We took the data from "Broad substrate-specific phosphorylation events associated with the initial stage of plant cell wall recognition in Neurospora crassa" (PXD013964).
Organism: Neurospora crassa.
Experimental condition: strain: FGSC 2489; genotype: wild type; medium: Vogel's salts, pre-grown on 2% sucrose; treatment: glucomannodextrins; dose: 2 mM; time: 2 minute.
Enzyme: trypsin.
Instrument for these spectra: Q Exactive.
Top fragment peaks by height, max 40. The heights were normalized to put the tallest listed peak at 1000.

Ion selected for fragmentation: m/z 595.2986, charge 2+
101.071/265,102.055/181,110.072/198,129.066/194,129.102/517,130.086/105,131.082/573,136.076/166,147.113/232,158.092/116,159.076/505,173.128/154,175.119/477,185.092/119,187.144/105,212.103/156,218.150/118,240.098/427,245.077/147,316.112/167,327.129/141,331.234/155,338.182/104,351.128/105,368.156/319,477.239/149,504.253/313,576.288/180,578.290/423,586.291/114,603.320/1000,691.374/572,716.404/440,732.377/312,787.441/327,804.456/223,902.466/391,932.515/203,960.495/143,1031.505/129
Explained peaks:
175.119 → y1
732.377 → y6
101.071 → a1
110.072 → imm(H)
576.288 → y4
136.076 → imm(Y)
212.103 → b2-18
960.495 → y8
327.129 → b3-18
158.092 → y1-17
586.291 → p-18^2
338.182 → y2
Potential peptides:
  QTDLGVTHYR, 99%
PTMs: none; Monoisotopic mass: 1188.5887 Da; Mass error: -5.1 ppm; Intensity explained: 22%; Cleavages seen: 5 of 9; From protein: Pre-mRNA processing splicing factor 8 (NCU07832, Q7SBD3); Location: 1383-1392; Species: Neurospora crassa; Residues whose order the peaks leave open: Q1-T2, D3-L4, G5-V6, T7-H8